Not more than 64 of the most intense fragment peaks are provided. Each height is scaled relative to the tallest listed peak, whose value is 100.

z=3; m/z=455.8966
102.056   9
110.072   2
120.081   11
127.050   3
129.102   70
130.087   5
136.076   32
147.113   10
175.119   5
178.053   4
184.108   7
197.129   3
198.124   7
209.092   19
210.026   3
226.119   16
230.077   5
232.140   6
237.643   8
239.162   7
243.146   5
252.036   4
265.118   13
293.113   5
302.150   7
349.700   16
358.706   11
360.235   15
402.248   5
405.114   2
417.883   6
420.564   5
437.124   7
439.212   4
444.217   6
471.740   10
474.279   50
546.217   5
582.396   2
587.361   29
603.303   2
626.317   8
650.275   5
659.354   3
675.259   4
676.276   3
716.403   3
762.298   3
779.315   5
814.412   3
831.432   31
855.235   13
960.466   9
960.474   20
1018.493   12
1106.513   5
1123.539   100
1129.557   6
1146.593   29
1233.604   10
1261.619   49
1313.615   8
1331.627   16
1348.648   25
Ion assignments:
ion	m/z
y1 +R	175.119
y2 +K[Carbamidomethyl]	360.235
y3 +N	474.279
y3++	237.643
y4 +I	587.361
y5 +E	716.403
y5++	358.706
y6 +D	831.432
y7 +E	960.474
y8 +Y	1123.539
y9++ +K	626.317
y9+++	417.883
b2 +NK	243.146
b5 +YED	650.275
b6 +E	779.315
y5-H2O++	349.700
y6-NH3	814.412
y7-H2O++	471.740
y8-NH3	1106.513
b2-NH3	226.119
b6-NH3	762.298
YE-CO internal	265.118
YE internal	293.113
immonium E	102.056
immonium Y	136.076
Plausible peptides:
  NKYEDEINK[Carbamidomethyl]R (likely, 75%)

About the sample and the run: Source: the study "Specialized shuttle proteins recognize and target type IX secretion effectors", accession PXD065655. Sample from Flavobacterium johnsoniae. Recorded for this sample: strain: CJ1827 (streptomycin-resistant derivative of ATCC 17061); material: cell lysate; medium: Casitone Yeast Extract (CYE); extract: anti-GFP co-immunoprecipitation after DSSO cross-linking. Proteolytic enzyme: trypsin. The instrument used was Q Exactive Plus. The peak lists were processed by MaxQuant, which moves fragments of known charge to their 1+ m/z.